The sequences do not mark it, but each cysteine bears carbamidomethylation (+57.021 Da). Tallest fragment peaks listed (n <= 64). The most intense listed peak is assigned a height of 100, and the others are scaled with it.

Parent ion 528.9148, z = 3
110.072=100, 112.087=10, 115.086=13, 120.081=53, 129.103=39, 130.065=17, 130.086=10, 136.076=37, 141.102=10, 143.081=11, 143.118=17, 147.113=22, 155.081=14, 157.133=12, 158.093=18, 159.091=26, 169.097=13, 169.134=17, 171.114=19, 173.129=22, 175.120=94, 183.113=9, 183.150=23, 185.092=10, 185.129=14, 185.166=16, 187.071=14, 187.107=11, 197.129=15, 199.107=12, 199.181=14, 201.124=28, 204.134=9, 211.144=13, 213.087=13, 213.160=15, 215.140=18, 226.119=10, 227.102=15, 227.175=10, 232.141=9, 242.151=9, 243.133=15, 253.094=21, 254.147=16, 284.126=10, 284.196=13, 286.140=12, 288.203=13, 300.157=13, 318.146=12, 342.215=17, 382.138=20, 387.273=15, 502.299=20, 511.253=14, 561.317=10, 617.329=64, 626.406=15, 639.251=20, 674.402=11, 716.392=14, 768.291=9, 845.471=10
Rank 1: DHEWAETVDDVLR (confidence 99%)
Molecular formula: C68H101N19O25
Monoisotopic mass: 1583.7216 Da
Cleavages seen: 10 of 12
Organism: Streptomyces rimosus
Observed mass: 1583.723 Da
Residues whose order the peaks leave open: D1-H2, W4-A5
Peak labels:
immonium H	110.072
immonium R-NH3	112.087
y1-NH3	158.093
immonium W	159.091
y1	175.120
b2	253.094
y2	288.203
y5-H2O 2+	300.157
b3	382.138
y3	387.273
y4	502.299
y5	617.329
b5	639.251
y6	716.392
b6	768.291

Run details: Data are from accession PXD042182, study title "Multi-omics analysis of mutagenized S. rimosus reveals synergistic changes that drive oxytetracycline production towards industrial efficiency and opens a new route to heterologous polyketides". The sample under study is from Streptomyces rimosus subsp. rimosus. The peptides come from proteins digested with trypsin. The instrument used was Q Exactive HF. Note that fragments of known charge are reported as if singly charged.